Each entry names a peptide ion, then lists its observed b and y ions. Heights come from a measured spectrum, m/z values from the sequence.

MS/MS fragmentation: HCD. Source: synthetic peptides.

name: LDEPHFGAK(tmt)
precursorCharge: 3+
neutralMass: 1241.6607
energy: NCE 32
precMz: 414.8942
m_z: [229.118, 376.276, 394.734, 443.261, 447.313, 504.334, 507.782, 565.296, 592.273, 651.403, 788.462, 885.514]
relInt: [12, 26, 51, 54, 16, 100, 2, 28, 1, 96, 16, 2]
assignment: ["b2", "y1", "y5^2", "y6^2", "y2", "y3", "y7^2", "y8^2", "b5", "y4", "y5", "y6"]

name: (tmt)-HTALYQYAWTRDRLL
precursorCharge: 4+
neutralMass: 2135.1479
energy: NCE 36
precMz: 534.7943
m_z: [132.102, 184.118, 234.642, 270.161, 326.703, 367.229, 401.287, 468.277, 472.264, 480.275, 515.793, 539.314, 597.325, 652.398, 661.354, 742.886, 799.428, 815.461, 834.946, 943.520, 1177.620]
relInt: [7, 12, 40, 32, 11, 47, 20, 24, 4, 9, 27, 85, 70, 49, 87, 100, 38, 10, 5, 7, 3]
assignment: ["y1", "b1^2", "b2^2", "b3^2", "b4^2", "b1", "y3", "b2", "b6^2", "y7^2", "y8^2", "b3", "y9^2", "b4", "y10^2", "y11^2", "y12^2", "b5", "y13^2", "b6", "b8"]

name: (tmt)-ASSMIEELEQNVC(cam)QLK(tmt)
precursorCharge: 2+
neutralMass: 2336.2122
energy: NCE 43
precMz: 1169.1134
m_z: [301.207, 376.276, 388.239, 475.271, 489.360, 606.312, 617.418, 719.396, 777.449, 848.439, 876.517, 977.481, 990.560, 1090.565, 1118.619, 1219.608, 1247.661, 1347.666, 1360.746, 1461.709, 1560.778, 1720.808]
relInt: [44, 81, 43, 88, 36, 100, 16, 49, 29, 52, 9, 58, 6, 19, 3, 15, 3, 3, 2, 4, 1, 1]
assignment: ["b1", "y1", "b2", "b3", "y2", "b4", "y3", "b5", "y4", "b6", "y5", "b7", "y6", "b8", "y7", "b9", "y8", "b10", "y9", "b11", "b12", "b13"]

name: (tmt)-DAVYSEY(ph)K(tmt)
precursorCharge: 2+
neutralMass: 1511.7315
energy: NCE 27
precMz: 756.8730
m_z: [345.197, 376.276, 416.234, 515.303, 619.305, 678.366, 765.398, 835.380, 894.441, 998.443, 1097.512, 1137.470, 1168.549]
relInt: [67, 16, 49, 100, 30, 49, 11, 69, 23, 67, 27, 6, 32]
assignment: ["b1", "y1", "b2", "b3", "y2", "b4", "b5", "y4", "b6", "y5", "y6", "b7", "y7"]

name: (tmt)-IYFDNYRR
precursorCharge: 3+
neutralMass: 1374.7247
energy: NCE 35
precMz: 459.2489
m_z: [166.114, 175.119, 247.645, 304.667, 331.220, 343.254, 362.180, 435.714, 494.283, 506.318, 517.246, 601.314, 608.326, 653.386, 723.353, 768.413, 870.422, 882.456, 1045.519]
relInt: [2, 66, 6, 100, 2, 72, 3, 7, 2, 74, 18, 4, 7, 11, 3, 35, 3, 4, 4]
assignment: ["y2^2", "y1", "y3^2", "y4^2", "y2", "b1", "y5^2", "y6^2", "y3", "b2", "y7^2", "b7^2", "y4", "b3", "y5", "b4", "y6", "b5", "b6"]

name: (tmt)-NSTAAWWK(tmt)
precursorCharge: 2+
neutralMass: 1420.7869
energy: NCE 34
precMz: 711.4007
m_z: [344.213, 376.276, 431.245, 532.293, 562.355, 603.330, 674.367, 748.434, 819.471, 860.446, 890.509, 991.556, 1046.526, 1078.588]
relInt: [54, 94, 35, 41, 89, 60, 100, 52, 33, 47, 22, 11, 11, 14]
assignment: ["b1", "y1", "b2", "b3", "y2", "b4", "b5", "y3", "y4", "b6", "y5", "y6", "b7", "y7"]

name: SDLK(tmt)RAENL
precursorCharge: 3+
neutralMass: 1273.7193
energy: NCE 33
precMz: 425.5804
m_z: [132.102, 203.066, 246.145, 415.258, 450.777, 480.295, 515.298, 536.837, 572.320, 594.351, 602.326, 673.408]
relInt: [16, 8, 2, 13, 7, 12, 62, 34, 100, 5, 4, 3]
assignment: ["y1", "b2", "y2", "b5^2", "b6^2", "y6^2", "b7^2", "y7^2", "b8^2", "y8^2", "y5", "b4"]

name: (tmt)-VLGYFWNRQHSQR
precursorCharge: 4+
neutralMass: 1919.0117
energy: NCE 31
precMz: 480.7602
m_z: [175.119, 264.138, 271.148, 303.178, 329.239, 371.188, 390.210, 406.218, 420.211, 442.323, 463.239, 474.566, 499.344, 527.268, 556.279, 629.813, 633.353, 655.327, 662.407, 697.383, 711.345, 739.855, 796.397, 809.476]
relInt: [18, 2, 1, 2, 17, 5, 12, 3, 17, 11, 38, 4, 70, 4, 100, 68, 3, 2, 50, 6, 5, 9, 2, 11]
assignment: ["y1", "y4^2", "y6^3", "y2", "b1", "y8^3", "y3", "y6^2", "y9^3", "b2", "y7^2", "y10^3", "b3", "y4", "y8^2", "y9^2", "b8^2", "y5", "b4", "b9^2", "y10^2", "y11^2", "y12^2", "b5"]

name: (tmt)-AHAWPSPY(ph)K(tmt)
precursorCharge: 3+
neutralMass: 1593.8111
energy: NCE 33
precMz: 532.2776
m_z: [219.637, 255.155, 301.207, 348.195, 358.683, 376.276, 396.721, 402.199, 438.266, 440.237, 450.725, 509.303, 543.765, 619.305, 695.383, 716.358, 803.390, 879.467, 900.443]
relInt: [2, 4, 3, 19, 100, 6, 13, 10, 12, 4, 46, 43, 3, 4, 34, 33, 10, 4, 8]
assignment: ["b2^2", "b3^2", "b1", "b4^2", "y3^2", "y1", "b5^2", "y4^2", "b2", "b6^2", "y5^2", "b3", "y6^2", "y2", "b4", "y3", "y4", "b6", "y5"]

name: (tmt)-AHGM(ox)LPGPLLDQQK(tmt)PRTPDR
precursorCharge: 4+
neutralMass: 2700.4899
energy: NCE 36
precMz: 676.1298
m_z: [175.119, 219.637, 248.147, 301.207, 321.665, 378.207, 438.266, 452.263, 455.244, 495.288, 598.346, 616.855, 617.353, 642.323, 649.704, 677.891, 687.399, 735.405, 755.407, 791.947, 848.489, 897.015, 909.481, 925.526, 974.052, 1030.594]
relInt: [43, 7, 37, 7, 100, 20, 10, 20, 7, 17, 17, 7, 10, 30, 63, 20, 3, 10, 23, 10, 10, 23, 7, 33, 80, 7]
assignment: ["y1", "b2^2", "b3^2", "b1", "b4^2", "b5^2", "b2", "y9^3", "b7^2", "b3", "y13^3", "b10^2", "y14^3", "b4", "y15^3", "y9^2", "y16^3", "y10^2", "b5", "y11^2", "y12^2", "y13^2", "b7", "y14^2", "y15^2", "y16^2"]

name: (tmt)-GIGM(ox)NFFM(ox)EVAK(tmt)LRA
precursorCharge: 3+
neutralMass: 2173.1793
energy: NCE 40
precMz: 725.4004
m_z: [246.156, 287.192, 358.753, 359.240, 394.271, 400.276, 443.805, 457.297, 508.327, 604.333, 655.379, 716.498, 718.376, 728.913, 787.535, 865.444, 886.604, 1012.512, 1015.646, 1162.682]
relInt: [19, 94, 13, 32, 16, 97, 87, 100, 29, 45, 58, 29, 77, 6, 74, 35, 48, 6, 52, 6]
assignment: ["y2", "b1", "y4^2", "y3", "y5^2", "b2", "y6^2", "b3", "y7^2", "b4", "y9^2", "y4", "b5", "y10^2", "y5", "b6", "y6", "b7", "y7", "y8"]

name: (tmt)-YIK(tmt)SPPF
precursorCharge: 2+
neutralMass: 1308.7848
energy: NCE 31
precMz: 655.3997
m_z: [263.139, 360.192, 393.234, 447.224, 475.807, 506.318, 572.860, 804.482, 863.576, 917.566, 950.608]
relInt: [29, 92, 37, 8, 100, 21, 11, 28, 35, 30, 76]
assignment: ["y2", "y3", "b1", "y4", "b4^2", "b2", "b6^2", "y5", "b3", "y6", "b4"]

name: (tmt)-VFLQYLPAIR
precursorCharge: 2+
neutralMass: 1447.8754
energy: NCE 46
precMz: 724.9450
m_z: [175.119, 288.203, 329.239, 359.240, 456.293, 476.307, 569.377, 589.391, 717.450, 732.440, 860.499, 880.513, 973.583, 993.597, 1120.651]
relInt: [91, 9, 82, 4, 44, 86, 12, 67, 100, 10, 9, 29, 11, 8, 16]
assignment: ["y1", "y2", "b1", "y3", "y4", "b2", "y5", "b3", "b4", "y6", "y7", "b5", "y8", "b6", "y9"]